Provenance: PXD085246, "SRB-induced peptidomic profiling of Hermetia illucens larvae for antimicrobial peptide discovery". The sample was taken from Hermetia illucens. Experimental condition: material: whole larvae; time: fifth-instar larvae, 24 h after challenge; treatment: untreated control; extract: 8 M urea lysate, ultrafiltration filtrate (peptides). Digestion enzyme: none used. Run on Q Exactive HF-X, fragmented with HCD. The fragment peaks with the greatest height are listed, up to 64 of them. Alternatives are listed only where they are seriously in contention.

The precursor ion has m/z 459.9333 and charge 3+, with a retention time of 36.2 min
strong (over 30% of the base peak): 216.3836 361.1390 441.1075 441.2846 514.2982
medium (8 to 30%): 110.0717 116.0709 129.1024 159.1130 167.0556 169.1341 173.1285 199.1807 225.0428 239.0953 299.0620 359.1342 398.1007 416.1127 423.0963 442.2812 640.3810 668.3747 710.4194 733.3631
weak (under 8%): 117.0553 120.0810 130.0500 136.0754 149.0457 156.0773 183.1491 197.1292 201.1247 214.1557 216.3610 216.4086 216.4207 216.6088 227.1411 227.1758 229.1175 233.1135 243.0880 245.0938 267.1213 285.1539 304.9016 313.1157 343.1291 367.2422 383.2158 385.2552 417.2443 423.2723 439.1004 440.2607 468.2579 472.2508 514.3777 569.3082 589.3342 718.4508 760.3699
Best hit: TVDRPVPVPIRE
Certainty: 99%
Other contenders: none close
PTMs: none
Share of listed intensity explained: 24%
Bonds covered: 7 of 11
Taxon: Hermetia illucens
Residues the ladder does not order: T1-V2, D3-R4, I10-E12
Interpreted peaks: {"y3": 417.2443, "y4": 514.2982, "y6": 710.4194, "y10^2": 589.3342, "b2": 201.1247, "b4": 472.2508, "b5": 569.3082, "b5^2": 285.1539, "b6": 668.3747, "b7^2": 383.2158, "y1-H2O": 130.0500, "a2": 173.1285, "a6": 640.3810, "internal PIR": 367.2422, "internal VDRP": 468.2579}